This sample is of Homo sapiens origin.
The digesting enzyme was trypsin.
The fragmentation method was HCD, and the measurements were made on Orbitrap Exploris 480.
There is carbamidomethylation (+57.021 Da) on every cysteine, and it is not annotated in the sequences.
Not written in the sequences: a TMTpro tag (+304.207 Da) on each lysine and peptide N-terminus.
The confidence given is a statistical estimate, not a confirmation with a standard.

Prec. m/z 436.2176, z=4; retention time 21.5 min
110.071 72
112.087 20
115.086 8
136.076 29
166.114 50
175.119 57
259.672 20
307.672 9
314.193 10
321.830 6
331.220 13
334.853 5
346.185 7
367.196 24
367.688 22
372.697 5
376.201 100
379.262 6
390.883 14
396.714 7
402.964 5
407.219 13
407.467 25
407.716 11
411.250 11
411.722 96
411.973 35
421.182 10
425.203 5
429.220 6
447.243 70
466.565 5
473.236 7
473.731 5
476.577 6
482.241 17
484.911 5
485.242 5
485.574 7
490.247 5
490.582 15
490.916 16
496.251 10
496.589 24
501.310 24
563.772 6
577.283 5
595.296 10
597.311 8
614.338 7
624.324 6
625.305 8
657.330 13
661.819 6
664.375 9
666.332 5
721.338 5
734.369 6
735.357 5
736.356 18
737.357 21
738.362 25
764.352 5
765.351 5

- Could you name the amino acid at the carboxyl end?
  R, that is, arginine.

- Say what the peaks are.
  175.12 -> y1 +R; 331.22 -> y2 +R; 166.11 -> y2++; 259.67 -> b2++ +GR; 447.24 -> b5++ +YPD; 314.19 -> y2-NH3; 429.22 -> y3-NH3; 614.34 -> y5-H3PO4; 307.67 -> y5-H3PO4++; 376.20 -> y6-H3PO4++; 482.24 -> y8-H3PO4++; 563.77 -> y9-H3PO4++; 501.31 -> b2-NH3; 664.38 -> b3-NH3; 657.33 -> b9-H3PO4++; 411.72 -> parent-H3PO4++++; 110.07 -> H immonium; 112.09 -> R-NH3 immonium; 136.08 -> Y immonium; 411.97 -> parent-H3PO4++++ 13C

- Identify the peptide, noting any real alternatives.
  {"GRYPDHS[+79.9663]VDRR": 0.99}

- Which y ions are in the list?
  y1 and y2.

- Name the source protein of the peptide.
  Scaffold attachment factor B1 (SAFB, Q15424), residues 755 to 765.

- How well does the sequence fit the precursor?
  The calculated value is m/z 436.2168, and the resulting error is +1.8 ppm.